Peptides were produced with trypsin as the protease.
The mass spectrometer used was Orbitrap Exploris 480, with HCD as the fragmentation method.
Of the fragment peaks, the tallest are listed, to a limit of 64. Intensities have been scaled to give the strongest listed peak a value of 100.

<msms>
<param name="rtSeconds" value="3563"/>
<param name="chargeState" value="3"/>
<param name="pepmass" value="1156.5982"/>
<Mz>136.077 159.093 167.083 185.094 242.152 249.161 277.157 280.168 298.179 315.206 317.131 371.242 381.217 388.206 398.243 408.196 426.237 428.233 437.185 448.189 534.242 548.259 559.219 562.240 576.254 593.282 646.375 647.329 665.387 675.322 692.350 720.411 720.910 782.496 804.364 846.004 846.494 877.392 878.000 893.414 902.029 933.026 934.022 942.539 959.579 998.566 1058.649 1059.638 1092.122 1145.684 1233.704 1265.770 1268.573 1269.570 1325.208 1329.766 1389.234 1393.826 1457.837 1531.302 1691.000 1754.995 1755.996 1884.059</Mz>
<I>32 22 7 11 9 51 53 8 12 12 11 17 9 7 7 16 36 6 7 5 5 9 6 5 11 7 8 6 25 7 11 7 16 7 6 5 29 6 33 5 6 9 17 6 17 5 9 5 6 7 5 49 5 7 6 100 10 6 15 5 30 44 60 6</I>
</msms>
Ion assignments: imm(Y) 136.08, imm(W) 159.09, PS-H2O internal 167.08, PS internal 185.09, LQ internal 242.15, a2 249.16, b2 277.16, PSL-H2O internal 280.17, PSL internal 298.18, MAN internal 317.13, y3 371.24, b3 408.20, LQPS internal 426.24, WLQ internal 428.23, SYW internal 437.19, b5-NH3 576.25, b5 593.28, y5 646.38, y12^2 665.39, b6-NH3 675.32, b6 692.35, y13-H2O^2 720.41, y13-NH3^2 720.91, y7-CH4SO 782.50, b7-NH3 804.36, y16-CH4SO^2 846.00, y7 846.49, y16^2 878.00, y17-H2O^2 933.03, y8 959.58, y18^2 998.57, y9 1058.65, y10 1145.68, y12-CH4SO 1265.77, b11-H2O 1268.57, b11-H2O M+1 1269.57, y12 1329.77, y13-CH4SO 1393.83, y13 1457.84, y16-CH4SO 1691.00, y16 1755.00, y16 M+1 1756.00
Proposed peptide: IYMANVENTSYWLQPSLQPSSVISIM[Oxidation]KPVR [0.90]
Theoretical neutral mass: 3466.7629 Da; Mass error: +2.8 ppm; Explained intensity: 85%; Bond coverage: 14 of 29; Precursor neutral mass: 3466.773 Da